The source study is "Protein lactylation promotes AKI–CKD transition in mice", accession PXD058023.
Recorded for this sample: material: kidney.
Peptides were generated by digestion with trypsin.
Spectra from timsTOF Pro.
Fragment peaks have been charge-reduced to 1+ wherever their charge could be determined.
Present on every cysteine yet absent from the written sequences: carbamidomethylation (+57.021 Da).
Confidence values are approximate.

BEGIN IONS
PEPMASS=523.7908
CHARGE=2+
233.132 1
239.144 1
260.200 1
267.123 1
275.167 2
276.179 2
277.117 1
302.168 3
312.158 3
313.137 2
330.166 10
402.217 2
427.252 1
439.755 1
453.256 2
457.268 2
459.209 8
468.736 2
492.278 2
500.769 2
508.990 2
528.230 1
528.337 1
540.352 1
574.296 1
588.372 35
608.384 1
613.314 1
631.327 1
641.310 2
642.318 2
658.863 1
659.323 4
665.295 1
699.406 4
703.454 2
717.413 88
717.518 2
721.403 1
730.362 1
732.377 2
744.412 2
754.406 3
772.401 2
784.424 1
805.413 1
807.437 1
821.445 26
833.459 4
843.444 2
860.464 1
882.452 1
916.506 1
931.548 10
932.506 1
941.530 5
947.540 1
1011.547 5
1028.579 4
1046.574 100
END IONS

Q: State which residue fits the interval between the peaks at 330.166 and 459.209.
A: Gap of 129.043 observed, consistent with residue mass 129.043 for glutamate (E).

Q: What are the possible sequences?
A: DK(+86.04)ESLLAGK
Reliability: 90%

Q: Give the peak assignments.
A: 1046.574 parent, 717.413 y7, 588.372 y6, 330.166 b2, 931.548 y8, 459.209 b3, 659.323 b5, 699.406 y7-H2O, 312.158 b2-H2O, 754.406 b6-H2O, 302.168 a2, 313.137 b2-NH3, 457.268 y8-H2O++, 744.412 a6, 843.444 b7, 275.167 y3, 772.401 b6, 641.310 b5-H2O, 528.230 b4-H2O, 631.327 a5, 882.452 b8-H2O

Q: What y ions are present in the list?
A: y3, y6, y7 and y8.

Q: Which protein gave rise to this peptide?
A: Plasmalemma vesicle-associated protein (Plvap, Q91VC4), residues 181 to 189.

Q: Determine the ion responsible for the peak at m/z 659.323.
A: The ion b5 gives the peak at m/z 659.323; it corresponds to the first 5 residues (DKESL), charge 1+.

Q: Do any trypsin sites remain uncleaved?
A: No site was missed.